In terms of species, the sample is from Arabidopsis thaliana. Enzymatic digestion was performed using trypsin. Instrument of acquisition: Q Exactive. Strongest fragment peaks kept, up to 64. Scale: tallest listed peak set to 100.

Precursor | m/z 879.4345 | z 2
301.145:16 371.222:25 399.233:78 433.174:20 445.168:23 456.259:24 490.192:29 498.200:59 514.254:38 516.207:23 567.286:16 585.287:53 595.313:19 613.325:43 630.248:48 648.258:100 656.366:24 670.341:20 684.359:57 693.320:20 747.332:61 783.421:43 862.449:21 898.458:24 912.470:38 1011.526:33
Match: VEGLVDAVDIVGTGGDGAN
Reliability: 90%
Mods: none
Elemental formula: C73H120N20O30
Precursor mass error: +3.7 ppm
Cleavages seen: 9 of 18
Residues the ladder does not order: V1-L4, V5-D6, G12-T13, G15-N19
Ion assignments:
y8 648.258
b4 399.233
y9 747.332
b7 684.359
y8-H2O 630.248
b8 783.421
b6 613.325
b10 1011.526
y6 490.192
b9 898.458
a7 656.366
y5 433.174
b6-H2O 595.313